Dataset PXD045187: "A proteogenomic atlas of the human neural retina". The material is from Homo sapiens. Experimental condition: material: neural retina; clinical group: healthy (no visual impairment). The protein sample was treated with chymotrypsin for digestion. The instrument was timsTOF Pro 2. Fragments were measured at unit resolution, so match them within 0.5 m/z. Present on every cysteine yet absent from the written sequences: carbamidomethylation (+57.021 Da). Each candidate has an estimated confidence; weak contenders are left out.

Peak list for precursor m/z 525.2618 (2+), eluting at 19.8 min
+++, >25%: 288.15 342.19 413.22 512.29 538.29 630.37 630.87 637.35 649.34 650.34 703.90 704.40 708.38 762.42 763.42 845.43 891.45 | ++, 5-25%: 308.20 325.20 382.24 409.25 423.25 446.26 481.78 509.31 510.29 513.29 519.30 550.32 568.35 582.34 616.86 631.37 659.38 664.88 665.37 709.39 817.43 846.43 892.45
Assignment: SAELHVAHW
Posterior probability: 99%
Molecular formula: C48H68N14O13; Calculated monoisotopic mass: 1048.5090 Da; Intensity explained: 68%; Backbone bonds with an ion: 8 of 8; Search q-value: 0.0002; From protein: Carbonic anhydrase 1 (CA1, P00915); Location: 116-124; Organism: Homo sapiens; Order not shown by the fragments: none
Explained peaks: 342.19 = y2 | 413.22 = y3 | 512.29 = y4 | 649.34 = y5 | 762.42 = y6 | 891.45 = y7 | 446.26 = y7++ | 481.78 = y8++ | 288.15 = b3 | 538.29 = b5 | 637.35 = b6 | 708.38 = b7 | 845.43 = b8 | 423.25 = b8++ | 817.43 = a8 | 325.20 = y5++ or y2-NH3 | 513.29 = y4 13C | 650.34 = y5 13C | 709.39 = b7 13C | 763.42 = y6 13C | 846.43 = b8 13C | 892.45 = y7 13C